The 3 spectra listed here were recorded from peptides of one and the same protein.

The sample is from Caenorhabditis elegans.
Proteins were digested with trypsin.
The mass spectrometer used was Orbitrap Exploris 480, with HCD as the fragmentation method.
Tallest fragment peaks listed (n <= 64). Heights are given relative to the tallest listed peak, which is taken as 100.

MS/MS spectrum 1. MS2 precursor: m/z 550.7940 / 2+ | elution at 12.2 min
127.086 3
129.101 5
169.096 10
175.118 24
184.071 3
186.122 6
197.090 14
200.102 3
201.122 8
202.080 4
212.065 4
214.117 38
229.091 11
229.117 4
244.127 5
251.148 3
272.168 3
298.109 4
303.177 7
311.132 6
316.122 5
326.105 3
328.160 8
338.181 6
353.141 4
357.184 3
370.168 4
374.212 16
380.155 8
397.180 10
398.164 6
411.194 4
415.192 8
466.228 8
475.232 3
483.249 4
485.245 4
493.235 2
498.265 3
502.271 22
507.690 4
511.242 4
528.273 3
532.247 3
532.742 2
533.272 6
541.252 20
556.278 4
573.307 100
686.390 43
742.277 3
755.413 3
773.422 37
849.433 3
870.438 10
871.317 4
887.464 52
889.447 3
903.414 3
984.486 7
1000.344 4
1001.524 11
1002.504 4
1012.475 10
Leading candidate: VNNSIAQAQR
ID confidence: very high
Annotation: y1 (175.118); y2 (303.177); y3 (374.212); y4 (502.271); y5 (573.307); y6 (686.390); y7 (773.422); y8 (887.464); b2 (214.117); b3 (328.160); b4 (415.192); b5 (528.273); y3-NH3 (357.184); y4-NH3 (485.245); y5-NH3 (556.278); y7-H2O (755.413); y8-NH3 (870.438); y9-NH3 (984.486); b2-NH3 (197.090); b3-NH3 (311.132); b4-H2O (397.180); b4-NH3 (398.164); a2 (186.122); internal-NS-H2O (184.071); internal-AQ (200.102); internal-SI (201.122); internal-NS (202.080); internal-NN (229.091); internal-NNS (316.122)

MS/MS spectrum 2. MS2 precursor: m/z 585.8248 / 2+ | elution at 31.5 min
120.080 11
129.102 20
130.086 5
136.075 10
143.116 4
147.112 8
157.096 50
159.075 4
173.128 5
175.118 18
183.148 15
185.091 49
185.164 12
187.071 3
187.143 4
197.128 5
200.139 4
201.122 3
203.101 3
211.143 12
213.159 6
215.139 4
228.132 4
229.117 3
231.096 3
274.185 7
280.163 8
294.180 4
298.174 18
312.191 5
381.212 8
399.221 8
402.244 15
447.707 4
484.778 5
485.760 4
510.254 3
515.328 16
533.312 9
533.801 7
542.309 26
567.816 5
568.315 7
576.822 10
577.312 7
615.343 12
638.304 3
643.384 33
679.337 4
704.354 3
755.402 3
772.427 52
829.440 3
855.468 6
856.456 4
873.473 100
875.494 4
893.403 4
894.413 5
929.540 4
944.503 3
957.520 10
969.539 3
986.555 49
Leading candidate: SPLTEQIQVR
ID confidence: very high
Annotation: y1 (175.118); y2 (274.185); y3 (402.244); y4 (515.328); y5 (643.384); y6 (772.427); y7 (873.473); y8 (986.555); y9++ (542.309); b2 (185.091); b3 (298.174); b4 (399.221); y6-NH3 (755.402); y7-H2O (855.468); y8-NH3 (969.539); y8-H2O++ (484.778); b3-H2O (280.163); b4-H2O (381.212); b5-H2O (510.254); a2 (157.096); prec-H2O++ (576.822); prec-NH3++ (577.312); internal-PL-CO (183.148); internal-LT-CO (187.143); internal-LT-H2O (197.128); internal-QV-CO (200.139); internal-TE-CO (203.101); internal-PL (211.143); internal-LT (215.139); internal-QV (228.132); internal-TE (231.096); internal-PLT-H2O (294.180); internal-PLT (312.191)

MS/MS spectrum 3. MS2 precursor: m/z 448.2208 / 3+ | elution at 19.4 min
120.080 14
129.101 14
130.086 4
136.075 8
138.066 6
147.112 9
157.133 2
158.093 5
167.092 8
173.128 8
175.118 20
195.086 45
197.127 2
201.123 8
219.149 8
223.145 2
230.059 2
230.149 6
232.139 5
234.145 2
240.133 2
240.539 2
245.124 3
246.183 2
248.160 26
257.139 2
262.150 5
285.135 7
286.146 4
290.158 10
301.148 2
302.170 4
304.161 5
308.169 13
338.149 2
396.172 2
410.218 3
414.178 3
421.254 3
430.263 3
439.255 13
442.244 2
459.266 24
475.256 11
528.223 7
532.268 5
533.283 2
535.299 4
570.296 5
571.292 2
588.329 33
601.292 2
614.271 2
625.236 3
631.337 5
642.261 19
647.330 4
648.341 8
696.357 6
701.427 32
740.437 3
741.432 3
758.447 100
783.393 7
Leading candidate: HFENNLEGVQR
ID confidence: very high
Annotation: y1 (175.118); y4 (459.266); b2 (285.135); b3 (414.178); b4 (528.223); b5 (642.261); y1-NH3 (158.093); y2-NH3 (286.146); y4-NH3 (442.244); y5-H2O (570.296); b3-H2O (396.172); b5-NH3 (625.236); a2 (257.139); a5 (614.271); imm F (120.080)

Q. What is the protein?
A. Spectrin beta chain (unc-70, E0AHA7).